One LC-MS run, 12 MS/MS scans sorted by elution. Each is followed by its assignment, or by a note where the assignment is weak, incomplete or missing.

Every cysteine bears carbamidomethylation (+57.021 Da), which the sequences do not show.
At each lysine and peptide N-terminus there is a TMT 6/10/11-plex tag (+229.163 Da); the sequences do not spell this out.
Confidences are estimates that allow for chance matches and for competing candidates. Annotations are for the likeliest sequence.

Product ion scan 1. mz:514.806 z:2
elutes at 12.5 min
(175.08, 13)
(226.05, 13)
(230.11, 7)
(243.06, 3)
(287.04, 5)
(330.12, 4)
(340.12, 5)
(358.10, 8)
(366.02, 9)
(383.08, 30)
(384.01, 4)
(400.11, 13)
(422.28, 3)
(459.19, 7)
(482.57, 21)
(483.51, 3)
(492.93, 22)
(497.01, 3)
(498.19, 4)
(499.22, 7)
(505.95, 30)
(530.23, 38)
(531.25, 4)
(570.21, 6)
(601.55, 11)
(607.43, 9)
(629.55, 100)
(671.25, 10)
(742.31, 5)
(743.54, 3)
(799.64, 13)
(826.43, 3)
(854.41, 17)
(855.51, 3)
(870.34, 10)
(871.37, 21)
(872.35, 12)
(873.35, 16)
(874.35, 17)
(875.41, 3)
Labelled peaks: 175.08: y1+ +R, 400.11: y3+ +PQ, 499.22: y4+ +V, 570.21: y5+ +A, 671.25: y6+ +T, 742.31: y7+ +A, 287.04: b1+ +G, 358.10: b2+ +A, 459.19: b3+ +T, 530.23: b4+ +A, 629.55: b5+ +V, 854.41: b7+ +PQ, 383.08: y3-NH3+, 340.12: b2-H2O+, 330.12: a2+, 826.43: a7+, 505.95: p-H2O++, 384.01: y3-NH3+ M+1, 531.25: b4+ M+1, 855.51: b7+ M+1
Peptide: GATAVPQR
Probability: 99%
Chemical formula: C41[13C]4H78N13[15N]O13
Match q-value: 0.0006
Stretches of unproven order: P6-Q7

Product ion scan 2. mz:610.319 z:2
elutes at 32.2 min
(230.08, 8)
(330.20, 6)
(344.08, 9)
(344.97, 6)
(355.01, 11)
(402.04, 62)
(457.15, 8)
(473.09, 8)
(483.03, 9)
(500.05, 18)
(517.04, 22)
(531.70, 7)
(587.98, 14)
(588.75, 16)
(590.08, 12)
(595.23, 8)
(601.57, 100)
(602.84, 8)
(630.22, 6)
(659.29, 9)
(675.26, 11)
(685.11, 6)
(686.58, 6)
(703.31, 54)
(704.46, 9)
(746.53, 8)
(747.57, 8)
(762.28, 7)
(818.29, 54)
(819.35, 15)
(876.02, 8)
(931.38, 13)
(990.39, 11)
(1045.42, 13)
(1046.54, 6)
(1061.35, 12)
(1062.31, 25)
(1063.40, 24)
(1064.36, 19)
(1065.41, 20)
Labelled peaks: 517.04: y4+, 630.22: y5+ +L, 818.29: y7+ +ST, 590.08: b4+, 703.31: b5+ +L, 931.38: b7+ +PM, 1045.42: b8+ +N, 500.05: y4-NH3+, 685.11: b5-H2O+, 675.26: a5+, 402.04: b2+ or y3-H2O+, 601.57: p-H2O++, 704.46: b5+ M+1, 819.35: y7+ M+1, 1046.54: b8+ M+1
Peptide: GDSTLPMNR
Probability: 98%
Chemical formula: C47[13C]4H87N14[15N]O17S
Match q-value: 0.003
Stretches of unproven order: G1-D2, S3-T4, P6-M7

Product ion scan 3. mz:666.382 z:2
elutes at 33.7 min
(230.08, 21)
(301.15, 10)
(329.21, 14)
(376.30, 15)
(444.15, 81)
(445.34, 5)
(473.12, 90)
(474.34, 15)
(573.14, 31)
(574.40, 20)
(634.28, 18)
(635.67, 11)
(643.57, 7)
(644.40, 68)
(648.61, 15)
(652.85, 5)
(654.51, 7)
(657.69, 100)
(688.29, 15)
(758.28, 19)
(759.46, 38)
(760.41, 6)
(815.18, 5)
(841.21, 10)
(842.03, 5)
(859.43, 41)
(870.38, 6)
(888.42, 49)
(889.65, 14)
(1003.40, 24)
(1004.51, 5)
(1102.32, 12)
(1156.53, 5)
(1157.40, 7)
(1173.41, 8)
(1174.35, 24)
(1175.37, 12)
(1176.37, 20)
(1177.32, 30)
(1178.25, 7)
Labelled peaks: 376.30: y1+ +K, 473.12: y2+ +P, 574.40: y3+ +T, 688.29: y4+ +N, 759.46: y5+ +A, 888.42: y6+ +E, 1003.40: y7+ +D, 329.21: b1+ +V, 444.15: b2+ +D, 573.14: b3+ +E, 644.40: b4+ +A, 758.28: b5+ +N, 859.43: b6+ +T, 870.38: y6-H2O+, 841.21: b6-H2O+, 301.15: a1+, 657.69: p-H2O++, 445.34: b2+ M+1, 760.41: y5+ M+1, 842.03: b6-H2O+ M+1, 1004.51: y7+ M+1
Peptide: VDEANTPK
Probability: 99%
Chemical formula: C52[13C]8H100N12[15N]2O19
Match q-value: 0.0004
Stretches of unproven order: none

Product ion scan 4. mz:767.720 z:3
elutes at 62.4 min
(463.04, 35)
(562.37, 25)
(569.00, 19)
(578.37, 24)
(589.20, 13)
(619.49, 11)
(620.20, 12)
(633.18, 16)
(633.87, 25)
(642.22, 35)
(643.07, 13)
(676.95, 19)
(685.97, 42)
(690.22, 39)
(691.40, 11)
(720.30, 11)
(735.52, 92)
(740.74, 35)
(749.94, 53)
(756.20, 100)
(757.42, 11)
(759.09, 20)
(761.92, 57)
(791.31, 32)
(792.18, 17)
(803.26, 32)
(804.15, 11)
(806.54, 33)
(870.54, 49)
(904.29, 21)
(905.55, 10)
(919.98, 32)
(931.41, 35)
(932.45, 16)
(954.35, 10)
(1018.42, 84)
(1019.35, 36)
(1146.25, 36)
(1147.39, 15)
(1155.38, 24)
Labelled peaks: 463.04: y4+, 562.37: y5+ +V, 690.22: y6+ +Q, 803.26: y7+ +L, 931.41: y8+ +Q, 1155.38: y10+ +HS, 578.37: y10++, 756.20: y13++ +LNQ, 589.20: b3+ +TEE, 791.31: b5+ +AM, 904.29: b6+ +L, 1146.25: b8+ +NQ, 685.97: b10++ +HS, 749.94: b11++ +Q, 806.54: b12++ +L, 870.54: b13++ +Q, 919.98: b14++ +V, 676.95: b10-H2O++, 954.35: b15-H2O++, 633.18: b9-H2O++ or y11-H2O++, 642.22: y11++ or b9++, 1018.42: y9+ or b7+, 761.92: p-H2O+++, 691.40: y6+ M+1, 792.18: b5+ M+1, 804.15: y7+ M+1, 932.45: y8+ M+1, 1147.39: b8+ M+1
Peptide: TEEAMLNQHSQLQVSSNR
Probability: 99%
Chemical formula: C91[13C]4H158N29[15N]O34S
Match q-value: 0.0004
Stretches of unproven order: T1-E3, A4-M5, N7-Q8, H9-S10, S15-R18

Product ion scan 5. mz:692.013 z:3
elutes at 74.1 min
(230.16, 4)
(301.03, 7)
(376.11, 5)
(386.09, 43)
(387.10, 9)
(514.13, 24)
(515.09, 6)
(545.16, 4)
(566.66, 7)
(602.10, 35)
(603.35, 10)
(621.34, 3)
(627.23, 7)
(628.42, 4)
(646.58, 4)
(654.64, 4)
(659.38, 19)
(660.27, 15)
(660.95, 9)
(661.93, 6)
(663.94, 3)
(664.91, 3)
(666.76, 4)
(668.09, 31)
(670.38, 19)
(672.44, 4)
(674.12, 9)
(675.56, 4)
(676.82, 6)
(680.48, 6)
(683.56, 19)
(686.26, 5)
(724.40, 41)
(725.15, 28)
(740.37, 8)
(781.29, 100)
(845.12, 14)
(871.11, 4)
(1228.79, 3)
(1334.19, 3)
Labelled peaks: 386.09: y3+ +PNR, 514.13: y4+ +Q, 627.23: y5+ +L, 740.37: y6+ +L, 666.76: y11++, 301.03: b1+ +A, 566.66: b9++, 602.10: b10++ +A, 668.09: b11++ +M, 724.40: b12++ +L, 781.29: b13++ +L, 845.12: b14++ +Q, 725.15: b6-H2O+, 387.10: y3+ M+1, 515.09: y4+ M+1, 628.42: y5+ M+1
Peptide: APGGACM[Oxidation]QNAMLLQPNR
Probability: 90%
Chemical formula: C82[13C]4H145N26[15N]O26S3
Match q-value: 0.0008
Stretches of unproven order: P2-C6, M7-N9, P15-R17

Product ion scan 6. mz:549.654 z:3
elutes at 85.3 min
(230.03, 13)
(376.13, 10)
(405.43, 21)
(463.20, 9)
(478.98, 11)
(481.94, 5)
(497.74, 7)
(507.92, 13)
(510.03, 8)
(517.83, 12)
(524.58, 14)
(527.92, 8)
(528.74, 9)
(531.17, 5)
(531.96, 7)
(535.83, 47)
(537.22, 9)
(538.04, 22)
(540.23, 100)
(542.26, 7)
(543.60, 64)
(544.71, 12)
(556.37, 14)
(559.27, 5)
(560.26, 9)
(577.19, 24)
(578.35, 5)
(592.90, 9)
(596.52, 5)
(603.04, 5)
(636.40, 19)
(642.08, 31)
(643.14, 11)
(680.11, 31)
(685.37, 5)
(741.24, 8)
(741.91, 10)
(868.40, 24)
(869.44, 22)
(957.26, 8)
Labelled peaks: 376.13: y1+ +K, 463.20: y2+ +S, 577.19: y3+ +N, 481.94: y7++, 531.17: y8++ +V, 685.37: b4+, 957.26: b7+ +SGQ, 478.98: b7++, 535.83: b8++ +L, 592.90: b9++ +N, 636.40: b10++ +S, 559.27: y3-H2O+, 560.26: y3-NH3+, 543.60: p-H2O+++, 578.35: y3+ M+1
Peptide: LQDVSGQLNSK
Probability: 99%
Chemical formula: C65[13C]8H125N17[15N]2O23
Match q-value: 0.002
Stretches of unproven order: L1-D3, S5-Q7

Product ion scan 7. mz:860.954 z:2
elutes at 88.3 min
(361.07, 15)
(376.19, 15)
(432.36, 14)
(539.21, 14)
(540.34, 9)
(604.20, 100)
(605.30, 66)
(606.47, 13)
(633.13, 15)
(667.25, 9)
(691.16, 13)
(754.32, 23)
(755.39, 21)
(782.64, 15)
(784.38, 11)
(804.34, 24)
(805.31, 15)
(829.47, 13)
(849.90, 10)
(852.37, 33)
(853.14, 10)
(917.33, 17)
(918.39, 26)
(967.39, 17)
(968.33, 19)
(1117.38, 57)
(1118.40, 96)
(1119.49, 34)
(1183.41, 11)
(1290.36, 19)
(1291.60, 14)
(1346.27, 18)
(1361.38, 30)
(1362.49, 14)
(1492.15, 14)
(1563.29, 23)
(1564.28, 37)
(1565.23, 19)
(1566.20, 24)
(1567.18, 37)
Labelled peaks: 376.19: y1+ +K, 539.21: y2+ +Y, 667.25: y3+ +Q, 754.32: y4+ +S, 917.33: y5+ +Y, 1117.38: y7+ +SL, 361.07: b1+ +M, 432.36: b2+ +A, 604.20: b4+ +GD, 691.16: b5+ +S, 804.34: b6+ +L, 967.39: b7+ +Y, 805.31: b6+ M+1
Peptide: MAGDSLYSQYK
Probability: 99%
Chemical formula: C71[13C]8H123N15[15N]2O23S
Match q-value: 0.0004
Stretches of unproven order: G3-D4

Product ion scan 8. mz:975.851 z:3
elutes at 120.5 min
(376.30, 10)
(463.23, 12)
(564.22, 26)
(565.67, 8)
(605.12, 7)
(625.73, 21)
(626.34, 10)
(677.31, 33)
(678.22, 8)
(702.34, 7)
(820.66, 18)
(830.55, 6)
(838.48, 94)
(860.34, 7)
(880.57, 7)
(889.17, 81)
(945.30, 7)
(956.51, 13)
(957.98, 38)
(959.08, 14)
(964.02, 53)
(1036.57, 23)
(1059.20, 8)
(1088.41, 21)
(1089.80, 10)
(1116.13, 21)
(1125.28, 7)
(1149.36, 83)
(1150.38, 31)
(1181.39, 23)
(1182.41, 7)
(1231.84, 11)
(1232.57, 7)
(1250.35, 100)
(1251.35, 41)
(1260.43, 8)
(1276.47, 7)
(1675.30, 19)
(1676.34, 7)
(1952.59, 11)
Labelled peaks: 376.30: y1+ +K, 463.23: y2+ +S, 564.22: y3+ +T, 677.31: y4+ +L, 1088.41: y8+, 1276.47: y10+ +ST, 838.48: y14++, 889.17: y15++ +T, 945.30: y16++ +L, 605.12: b4+, 1149.36: b10+, 1250.35: b11+ +T, 625.73: b11++, 1125.28: b21++, 1181.39: b22++ +L, 1231.84: b23++ +T, 956.51: y7-H2O+, 1059.20: b20-H2O++, 1116.13: b21-H2O++, 1036.57: b9+ or y18-H2O++, 678.22: y4+ M+1, 1150.38: b10+ M+1, 1251.35: b11+ M+1
Peptide: NSSSSGSSLLTPQSSSTNPSLLTSK
Probability: 90%
Chemical formula: C116[13C]8H211N31[15N]2O47
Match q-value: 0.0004
Stretches of unproven order: N1-S4, S5-L9, P12-S15, S16-T17, N18-L21

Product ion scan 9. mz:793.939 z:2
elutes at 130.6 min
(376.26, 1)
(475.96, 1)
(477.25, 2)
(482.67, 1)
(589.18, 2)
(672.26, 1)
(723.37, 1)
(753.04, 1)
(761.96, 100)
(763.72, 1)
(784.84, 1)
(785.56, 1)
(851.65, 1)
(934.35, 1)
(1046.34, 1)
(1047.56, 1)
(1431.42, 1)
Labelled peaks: 376.26: y1+ +K, 477.25: y2+ +T, 589.18: b3+ +DML
Peptide: DMLM[Oxidation]QFVTK
Probability: 90%
Chemical formula: C65[13C]8H121N13[15N]2O19S2
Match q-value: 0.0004
Stretches of unproven order: D1-L3, M4-V7

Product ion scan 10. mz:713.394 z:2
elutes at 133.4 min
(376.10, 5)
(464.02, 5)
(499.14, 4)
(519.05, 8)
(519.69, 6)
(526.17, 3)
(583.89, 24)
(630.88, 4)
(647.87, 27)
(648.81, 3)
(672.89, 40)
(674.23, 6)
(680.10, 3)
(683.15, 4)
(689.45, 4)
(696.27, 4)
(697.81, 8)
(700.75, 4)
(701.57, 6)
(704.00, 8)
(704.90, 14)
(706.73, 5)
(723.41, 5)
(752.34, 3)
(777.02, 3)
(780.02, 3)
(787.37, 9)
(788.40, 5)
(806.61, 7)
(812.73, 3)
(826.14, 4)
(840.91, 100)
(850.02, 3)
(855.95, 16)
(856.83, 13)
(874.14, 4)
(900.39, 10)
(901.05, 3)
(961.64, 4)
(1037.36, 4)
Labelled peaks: 526.17: y4+, 752.34: y6+ +II, 674.23: b4+, 787.37: b5+ +I, 900.39: b6+ +I, 1037.36: b7+ +H, 583.89: b8++ +E, 647.87: b9++ +Q, 704.00: p-H2O++, 788.40: b5+ M+1
Peptide: ELSDIIHEQI
Probability: 60%
Next best: ELSDIIHEQL, 35%
These differ only by I and L, which have the same mass.

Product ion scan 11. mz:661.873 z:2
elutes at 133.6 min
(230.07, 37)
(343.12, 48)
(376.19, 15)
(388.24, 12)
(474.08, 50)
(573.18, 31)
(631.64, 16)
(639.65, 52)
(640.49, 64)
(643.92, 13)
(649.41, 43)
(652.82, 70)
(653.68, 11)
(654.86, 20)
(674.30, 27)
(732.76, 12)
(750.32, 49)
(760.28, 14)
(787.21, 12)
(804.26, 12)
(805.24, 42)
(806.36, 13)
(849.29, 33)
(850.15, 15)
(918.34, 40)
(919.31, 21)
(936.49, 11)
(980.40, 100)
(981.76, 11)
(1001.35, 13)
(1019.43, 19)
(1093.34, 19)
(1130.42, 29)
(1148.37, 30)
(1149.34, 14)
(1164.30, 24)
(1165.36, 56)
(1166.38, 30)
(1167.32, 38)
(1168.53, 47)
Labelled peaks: 649.41: y5+, 750.32: y6+ +T, 849.29: y7+ +V, 980.40: y8+ +M, 343.12: b1+ +L, 474.08: b2+ +M, 573.18: b3+ +V, 674.30: b4+ +T, 805.24: b5+ +M, 918.34: b6+ +L, 1019.43: b7+ +T, 1148.37: b8+ +E, 787.21: b5-H2O+, 1001.35: b7-H2O+, 1130.42: b8-H2O+, 652.82: p-H2O++, 806.36: b5+ M+1, 850.15: y7+ M+1, 919.31: b6+ M+1, 1149.34: b8+ M+1
Peptide: LMVTMLTER
Probability: 99%
Chemical formula: C54[13C]4H104N13[15N]O16S2
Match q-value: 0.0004
Stretches of unproven order: none

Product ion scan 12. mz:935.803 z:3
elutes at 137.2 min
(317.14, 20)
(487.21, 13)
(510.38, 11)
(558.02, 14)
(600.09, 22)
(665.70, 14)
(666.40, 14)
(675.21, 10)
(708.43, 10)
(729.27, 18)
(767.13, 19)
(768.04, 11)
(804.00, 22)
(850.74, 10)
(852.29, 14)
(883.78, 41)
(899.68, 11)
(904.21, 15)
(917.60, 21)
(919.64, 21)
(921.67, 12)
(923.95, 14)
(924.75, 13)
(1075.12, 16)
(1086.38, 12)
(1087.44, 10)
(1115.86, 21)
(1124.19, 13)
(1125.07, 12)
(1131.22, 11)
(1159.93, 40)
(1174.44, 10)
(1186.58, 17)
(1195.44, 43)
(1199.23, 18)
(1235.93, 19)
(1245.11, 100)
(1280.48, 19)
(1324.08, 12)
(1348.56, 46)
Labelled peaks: 317.14: y3+ +AAR, 487.21: y5+ +AV, 558.02: y6+ +A, 729.27: y15++, 510.38: b9++, 1348.56: b12+ +DTL, 804.00: b15++ +SNG, 852.29: b16++ +P, 1075.12: b20++, 1159.93: b22++ +VA, 1195.44: b23++ +A, 1245.11: b24++ +V, 1280.48: b25++ +A, 1186.58: b23-H2O++
Peptide: GAASSTDSLDTLSNGPEGCVVAAVAAR
Probability: 60%
Next best: something unlisted, 40%

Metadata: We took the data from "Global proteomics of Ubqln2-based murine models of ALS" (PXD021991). The study's record names Homo sapiens and Mus musculus. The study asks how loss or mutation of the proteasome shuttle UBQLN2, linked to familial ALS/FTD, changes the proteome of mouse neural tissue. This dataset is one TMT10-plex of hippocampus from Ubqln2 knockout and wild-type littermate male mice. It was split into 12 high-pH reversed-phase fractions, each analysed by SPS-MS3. Sample conditions: material: hippocampus; tmt channels: Ubqln2 knockout and wild type littermates mixed; method: TMT10-plex SPS-MS3, Orbitrap Fusion; fraction: 10. Digestion was done with trypsin. Fragmentation | CID. Fragment m/z values are accurate only to about 0.5.